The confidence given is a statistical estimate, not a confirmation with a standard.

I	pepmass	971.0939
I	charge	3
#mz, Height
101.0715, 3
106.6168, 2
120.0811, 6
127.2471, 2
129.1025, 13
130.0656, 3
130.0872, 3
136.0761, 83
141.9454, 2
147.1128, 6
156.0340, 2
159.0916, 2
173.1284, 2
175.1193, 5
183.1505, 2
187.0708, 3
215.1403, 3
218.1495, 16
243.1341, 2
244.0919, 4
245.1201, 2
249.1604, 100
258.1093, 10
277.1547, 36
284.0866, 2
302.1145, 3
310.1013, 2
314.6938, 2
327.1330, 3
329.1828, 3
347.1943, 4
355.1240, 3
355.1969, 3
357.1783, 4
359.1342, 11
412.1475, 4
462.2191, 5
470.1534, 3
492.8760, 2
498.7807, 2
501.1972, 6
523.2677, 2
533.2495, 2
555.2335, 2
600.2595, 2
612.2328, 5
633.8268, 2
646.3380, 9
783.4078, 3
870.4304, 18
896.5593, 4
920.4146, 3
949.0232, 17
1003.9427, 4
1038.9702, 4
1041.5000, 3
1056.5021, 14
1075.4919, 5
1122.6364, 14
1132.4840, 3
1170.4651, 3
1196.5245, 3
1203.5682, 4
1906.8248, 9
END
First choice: YLEN[+0.9840]GADAAVADEMEQFWSHLADEAK (0.55) / YLENGADAAVADEMEQ[+0.9840]FWSHLADEAK (0.20)
Positional isomers that this scan does not fully resolve.
Measured neutral mass: 2910.260 Da
What each peak is (top candidate): 249.1604 [a2], 136.0761 [Y immonium], 277.1547 [b2], 870.4304 [y8], 218.1495 [y2], 1056.5021 [y9], 129.1025 [y1-H2O], 258.1093 [internal-EQ], 1906.8248 [y16], 646.3380 [y6], 120.0811 [F immonium], 147.1128 [y1], 462.2191 [y4], 347.1943 [y3], 1203.5682 [y10], 357.1783 [internal-DAAV], 244.0919 [internal-N[+0.9840]GA], 1038.9702 [y18^2], 329.1828 [y3-H2O], 187.0708 [internal-AD], 101.0715 [Q immonium], 215.1403 [internal-LE-CO], 130.0872 [y1-NH3], 159.0916 [W immonium], 243.1341 [internal-LE]

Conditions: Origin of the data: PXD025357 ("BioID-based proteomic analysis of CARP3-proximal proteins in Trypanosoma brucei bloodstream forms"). Origin (species): Trypanosoma brucei. Experimental condition: material: cells; time: bloodstream form. The digest was prepared with trypsin. Run on Q Exactive. Fragments with a clear isotope pattern were recalculated as singly charged ions.